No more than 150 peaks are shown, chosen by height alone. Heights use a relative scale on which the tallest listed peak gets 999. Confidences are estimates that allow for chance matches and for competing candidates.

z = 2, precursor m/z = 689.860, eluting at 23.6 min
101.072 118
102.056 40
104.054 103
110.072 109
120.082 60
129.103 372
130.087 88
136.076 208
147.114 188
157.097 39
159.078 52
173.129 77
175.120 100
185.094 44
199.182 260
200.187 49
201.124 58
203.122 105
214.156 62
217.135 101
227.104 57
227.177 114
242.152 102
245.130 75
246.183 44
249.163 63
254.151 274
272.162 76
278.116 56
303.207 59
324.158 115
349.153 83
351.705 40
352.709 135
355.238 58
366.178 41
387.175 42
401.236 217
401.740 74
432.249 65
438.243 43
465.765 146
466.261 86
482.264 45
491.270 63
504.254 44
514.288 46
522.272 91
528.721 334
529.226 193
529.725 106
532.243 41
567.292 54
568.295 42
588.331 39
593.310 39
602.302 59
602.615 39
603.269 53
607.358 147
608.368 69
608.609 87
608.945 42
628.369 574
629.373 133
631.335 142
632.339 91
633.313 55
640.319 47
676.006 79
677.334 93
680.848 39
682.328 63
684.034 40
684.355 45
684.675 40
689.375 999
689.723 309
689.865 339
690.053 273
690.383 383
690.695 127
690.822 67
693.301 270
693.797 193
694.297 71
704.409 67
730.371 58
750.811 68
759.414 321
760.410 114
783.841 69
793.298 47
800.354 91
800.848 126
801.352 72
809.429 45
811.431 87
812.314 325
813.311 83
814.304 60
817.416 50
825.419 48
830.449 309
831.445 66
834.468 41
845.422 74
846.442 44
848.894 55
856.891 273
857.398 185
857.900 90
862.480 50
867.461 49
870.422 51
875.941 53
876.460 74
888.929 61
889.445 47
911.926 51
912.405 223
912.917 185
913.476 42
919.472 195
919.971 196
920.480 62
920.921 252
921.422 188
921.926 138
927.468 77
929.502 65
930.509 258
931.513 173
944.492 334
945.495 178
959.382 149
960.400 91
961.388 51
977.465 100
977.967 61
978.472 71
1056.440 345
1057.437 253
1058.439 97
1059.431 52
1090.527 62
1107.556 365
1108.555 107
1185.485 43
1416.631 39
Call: ASIYNAMPVEGVK (prob. 0.99)
PTMs: none | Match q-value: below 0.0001 | Protein: Phosphoserine aminotransferase (serC, A0A8S0XUR1) | Residues: 331-343 | Observed mass: 1377.705 Da | Stretches of unproven order: A1-S2, P8-V9
Ions assigned: 147.11 y1, 246.18 y2, 303.21 y3, 432.25 y4, 628.37 y6, 759.41 y7, 830.45 y8, 944.49 y9, 1107.56 y10, 159.08 b2, 272.16 b3, 129.10 y1-H2O, 130.09 y1-NH3, 514.29 y5-NH3, 927.47 y9-NH3, 1090.53 y10-NH3, 254.15 b3-H2O, 532.24 b5-NH3, 602.30 b6-H2O, 680.85 precursor-H2O^2+, 349.15 internal YNA, 482.26 internal PVEGV, 102.06 imm. E, 104.05 imm. M, 136.08 imm. Y, 629.37 y6 isotope, 760.41 y7 isotope, 831.45 y8 isotope, 945.50 y9 isotope, 1108.56 y10 isotope

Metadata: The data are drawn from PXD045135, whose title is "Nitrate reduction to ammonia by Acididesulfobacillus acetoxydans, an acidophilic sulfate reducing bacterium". Sample organism: Acididesulfobacillus acetoxydans. Digest: trypsin. Tandem mass spectra were obtained on Orbitrap Exploris 480 by means of HCD fragmentation.